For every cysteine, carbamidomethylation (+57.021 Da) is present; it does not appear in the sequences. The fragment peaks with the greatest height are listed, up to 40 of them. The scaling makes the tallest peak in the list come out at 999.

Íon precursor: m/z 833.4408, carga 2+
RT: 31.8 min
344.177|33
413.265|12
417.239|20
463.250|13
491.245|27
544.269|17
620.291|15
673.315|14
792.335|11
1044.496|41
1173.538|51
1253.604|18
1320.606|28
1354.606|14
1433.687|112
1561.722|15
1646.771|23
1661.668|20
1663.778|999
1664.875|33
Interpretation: TVVISGSGNVATYAAQK
Reliability: possible
Precursor neutral mass: 1664.867 Da
What each peak is: 417.239: y4, 1253.604: y13
Apparently also in the isolation window: TELFEGDAKEYAYK (2+), giving 620.291: b5, 673.315: y5, 1044.496: y9, 1173.538: y10, 1320.606: y11, 1433.687: y12

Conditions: Peptides were produced with trypsin as the protease.